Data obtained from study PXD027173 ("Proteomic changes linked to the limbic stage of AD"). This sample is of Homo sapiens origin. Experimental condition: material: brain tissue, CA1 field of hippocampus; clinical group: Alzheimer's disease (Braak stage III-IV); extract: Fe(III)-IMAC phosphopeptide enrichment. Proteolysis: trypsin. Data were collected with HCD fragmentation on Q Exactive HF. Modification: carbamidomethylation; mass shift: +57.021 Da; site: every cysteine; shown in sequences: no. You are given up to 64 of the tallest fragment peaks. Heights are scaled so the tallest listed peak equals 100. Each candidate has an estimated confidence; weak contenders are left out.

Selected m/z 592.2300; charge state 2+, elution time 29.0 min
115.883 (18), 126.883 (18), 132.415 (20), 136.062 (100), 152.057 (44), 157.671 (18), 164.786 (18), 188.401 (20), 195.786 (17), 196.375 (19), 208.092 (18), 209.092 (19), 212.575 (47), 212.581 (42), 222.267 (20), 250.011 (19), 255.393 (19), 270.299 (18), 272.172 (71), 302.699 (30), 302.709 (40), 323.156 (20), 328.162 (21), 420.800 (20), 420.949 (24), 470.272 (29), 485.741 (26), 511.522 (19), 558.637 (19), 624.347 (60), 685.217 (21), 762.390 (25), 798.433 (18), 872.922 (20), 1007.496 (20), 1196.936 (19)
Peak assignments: {"272.172": "y2 +PR", "470.272": "y4 +PT", "624.347": "y6 +PG", "209.092": "b2-NH3"}
What it could be:
1. QPS(+79.97)S(+79.97)PGPTPR (high, 90%)
Modifications: phosphorylation on S3 and phosphorylation on S4
Calculated mass: 1182.4472 Da
Mass error: -1.5 ppm
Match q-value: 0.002
Protein: Alpha-1-syntrophin (SNTA1, Q13424)
Neutral mass: 1182.445 Da
Order not fixed by the main ion series: Q1-S4, P5-G6, P7-T8, P9-R10